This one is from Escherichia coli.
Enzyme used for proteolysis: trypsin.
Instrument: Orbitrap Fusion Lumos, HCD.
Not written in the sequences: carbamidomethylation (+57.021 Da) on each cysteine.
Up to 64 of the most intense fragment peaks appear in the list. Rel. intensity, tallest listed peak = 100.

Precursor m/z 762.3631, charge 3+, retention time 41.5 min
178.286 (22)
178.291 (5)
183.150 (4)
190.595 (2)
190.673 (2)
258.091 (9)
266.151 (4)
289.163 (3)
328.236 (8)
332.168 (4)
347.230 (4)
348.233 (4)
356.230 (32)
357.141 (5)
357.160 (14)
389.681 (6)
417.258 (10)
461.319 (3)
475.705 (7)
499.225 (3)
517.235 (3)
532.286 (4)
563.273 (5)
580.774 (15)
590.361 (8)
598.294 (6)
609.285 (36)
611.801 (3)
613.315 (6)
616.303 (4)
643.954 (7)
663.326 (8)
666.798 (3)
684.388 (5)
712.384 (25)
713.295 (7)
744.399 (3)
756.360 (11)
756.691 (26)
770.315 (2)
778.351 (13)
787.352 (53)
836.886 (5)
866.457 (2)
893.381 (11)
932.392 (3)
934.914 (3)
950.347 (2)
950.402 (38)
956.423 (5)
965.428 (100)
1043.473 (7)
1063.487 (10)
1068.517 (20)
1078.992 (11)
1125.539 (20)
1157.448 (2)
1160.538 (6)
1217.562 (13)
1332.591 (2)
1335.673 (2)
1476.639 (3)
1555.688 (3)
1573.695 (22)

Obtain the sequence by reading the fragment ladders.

The neutral mass is 2284.067 Da for the 3+ precursor at m/z 762.3631.

y series, reading in from the C-terminus, initial value water plus a proton (19.018):
y2 289.163: +270.145 = a gap that may be N + R (this step gives no order)
y3 417.258: +128.095 = K
y4 532.286: +115.028 = D
y5 663.326: +131.040 = M
y6 778.351: +115.025 = D
y7 893.381: +115.030 = D
y8 950.402: +57.021 = G
y9 1063.487: +113.085 = L/I
y10 1160.538: +97.051 = P
y11 1217.562: +57.024 = G
y12 1332.591: +115.029 = D
y14 1476.639: +144.048 = a gap that may be G + S (this step gives no order)
y15 1573.695: +97.056 = P
Remainder from the last y ion to MH+: 711.38 = a gap, not read here

Start at 1.007 (a proton) and follow the b series from the N-terminus:
b? 356.230: +355.223 = a gap, not read here
b? 613.315: +257.085 = a gap that may be C(+57.02) + P, or E + Q (this step gives no order)
b? 712.384: +99.069 = V
b? 866.457: +154.073 = a gap that may be G + P (this step gives no order)
b? 1068.517: +202.060 = a gap that may be A + M, or D + S (this step gives no order)
b? 1125.539: +57.022 = G
b? 1335.673: +210.134 = a gap that may be L/I + P (this step gives no order)

Given the precursor mass, the b ion at 866.457 and the y ion at 1476.639 break bonds that are 57.01 apart: G
Given the precursor mass, the b ion at 866.457 and the y ion at 1332.591 break bonds that are 87.03 apart: S

Sequence with mass gaps: <gap 355.223><gap 257.085>VPGSDGPLGDDMDK<gap 270.145>. Leu and Ile weigh the same, so both are written L.

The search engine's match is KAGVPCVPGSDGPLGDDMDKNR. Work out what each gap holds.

- KAGV: calculated 355.222, observed 355.223
- PC(+57.02): calculated 257.083, observed 257.085
- NR: calculated 270.144, observed 270.145
Whole peptide: calculated 2284.058 Da, measured 2284.067.

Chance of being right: 99%
Peak labels:
PC internal 258.091
y2 289.163
a4 328.236
y5++ 332.168
b4 356.230
PGSD internal 357.141
VPC internal 357.160
y6++ 389.681
y3 417.258
y8++ 475.705
y4 532.286
b12++ 563.273
y10++ 580.774
y11++ 609.285
b13++ 611.801
b6 613.315
y5 663.326
y12++ 666.798
a7 684.388
b7 712.384
parent-H2O+++ 756.360
parent-NH3+++ 756.691
y6 778.351
y15++ 787.352
y16++ 836.886
b9 866.457
y7 893.381
y8-H2O 932.392
b19++ 934.914
y8 950.402
y18-H2O++ 956.423
y18++ 965.428
y20++ 1043.473
y9 1063.487
b11 1068.517
y21++ 1078.992
b12 1125.539
y10 1160.538
y11 1217.562
y12 1332.591
b14 1335.673
y14 1476.639
y15-H2O 1555.688
y15 1573.695